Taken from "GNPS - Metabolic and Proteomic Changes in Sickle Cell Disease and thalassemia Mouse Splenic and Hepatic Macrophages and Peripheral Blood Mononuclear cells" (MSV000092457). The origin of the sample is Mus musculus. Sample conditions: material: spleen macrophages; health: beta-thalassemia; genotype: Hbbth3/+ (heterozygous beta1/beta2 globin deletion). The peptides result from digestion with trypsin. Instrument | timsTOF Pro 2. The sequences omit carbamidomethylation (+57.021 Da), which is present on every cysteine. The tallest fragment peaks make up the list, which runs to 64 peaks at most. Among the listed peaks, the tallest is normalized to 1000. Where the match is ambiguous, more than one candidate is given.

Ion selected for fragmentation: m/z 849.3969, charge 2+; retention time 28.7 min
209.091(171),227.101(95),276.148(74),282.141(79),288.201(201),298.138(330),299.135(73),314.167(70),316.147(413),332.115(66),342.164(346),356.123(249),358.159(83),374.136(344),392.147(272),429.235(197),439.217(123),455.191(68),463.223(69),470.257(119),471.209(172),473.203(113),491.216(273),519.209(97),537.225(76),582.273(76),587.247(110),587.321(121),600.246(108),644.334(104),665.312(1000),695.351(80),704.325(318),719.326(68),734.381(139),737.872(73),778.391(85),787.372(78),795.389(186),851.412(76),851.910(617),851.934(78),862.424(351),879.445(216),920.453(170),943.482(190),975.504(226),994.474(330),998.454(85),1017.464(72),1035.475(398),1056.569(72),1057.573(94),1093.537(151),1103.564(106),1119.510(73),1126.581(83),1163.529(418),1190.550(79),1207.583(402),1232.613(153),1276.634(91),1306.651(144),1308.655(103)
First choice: [+42.0106]-TTM[+15.9949]VNVDTLPEYEK
Assignment confidence: high
Competing matches: none in contention
PTMs: acetylation on the N-terminus and oxidation on M3
Precursor error: -4.3 ppm
Bonds covered: 8 of 13
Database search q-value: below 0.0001
Protein: 1-phosphatidylinositol 4,5-bisphosphate phosphodiesterase gamma-2 (Plcg2, Q8CIH5)
Taxon: Mus musculus
Assigned peaks: 665.312 is y(5); 316.147 is int VDT; 1207.583 is y(10); 862.424 is y(7)-NH3; 374.136 is b(3)-H2O; 994.474 is y(8); 298.138 is int VDT-H2O; 704.325 is b(6); 491.216 is b(4); 392.147 is b(3); 879.445 is y(7); 429.235 is int VDTL; 1093.537 is y(9); 1306.651 is y(11); 439.217 is y(3); 473.203 is b(4)-H2O; 587.247 is b(5)-H2O; 519.209 is int PEYE; 227.101 is b(2)-H2O; 778.391 is y(6); 1190.550 is y(10)-NH3; 463.223 is a(4)